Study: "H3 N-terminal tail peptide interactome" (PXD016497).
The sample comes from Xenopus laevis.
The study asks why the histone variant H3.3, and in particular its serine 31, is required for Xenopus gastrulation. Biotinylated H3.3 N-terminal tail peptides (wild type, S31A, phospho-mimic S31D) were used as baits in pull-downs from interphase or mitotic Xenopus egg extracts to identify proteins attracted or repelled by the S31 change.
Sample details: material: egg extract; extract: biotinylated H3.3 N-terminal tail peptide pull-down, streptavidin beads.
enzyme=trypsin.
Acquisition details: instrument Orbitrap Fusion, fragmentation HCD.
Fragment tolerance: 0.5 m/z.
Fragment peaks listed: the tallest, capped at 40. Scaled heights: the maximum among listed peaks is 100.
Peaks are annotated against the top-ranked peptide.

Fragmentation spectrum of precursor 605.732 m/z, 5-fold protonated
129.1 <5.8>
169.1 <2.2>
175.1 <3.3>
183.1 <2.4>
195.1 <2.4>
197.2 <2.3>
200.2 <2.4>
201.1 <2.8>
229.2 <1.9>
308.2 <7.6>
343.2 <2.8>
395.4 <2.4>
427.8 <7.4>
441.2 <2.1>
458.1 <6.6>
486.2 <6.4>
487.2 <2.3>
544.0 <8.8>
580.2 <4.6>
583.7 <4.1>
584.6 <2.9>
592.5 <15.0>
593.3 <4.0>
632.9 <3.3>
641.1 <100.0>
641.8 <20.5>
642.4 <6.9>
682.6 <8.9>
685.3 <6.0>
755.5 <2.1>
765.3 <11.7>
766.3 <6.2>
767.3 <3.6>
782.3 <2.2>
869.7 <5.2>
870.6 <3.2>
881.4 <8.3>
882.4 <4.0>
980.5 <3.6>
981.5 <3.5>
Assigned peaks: 175.1 y1 +R | 201.1 y3++ +LL | 544.0 y9++ | 592.5 y10++ +P | 641.1 y11++ +P | 755.5 y13++ +ND | 682.6 y18+++ | 200.2 b2 +AK | 685.3 b7 | 343.2 b7++ | 782.3 b8 +P | 881.4 b9 +V | 441.2 b9++ | 980.5 b10 +V | 183.1 b2-NH3 | 765.3 b8-NH3 | 766.3 b8-NH3 M+1 | 882.4 b9 M+1
First choice: AKPSSVDPVVPPIPMNDPPPGFRDILLR - 90%
Molecular formula: C138H222N36O38S
Calculated mass: 3023.6266 Da
Cleavages seen: 11 of 27
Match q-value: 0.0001
Protein match: Pyruvate carboxylase (LOC108715122, A0A1L8GCZ4)
Species: Xenopus laevis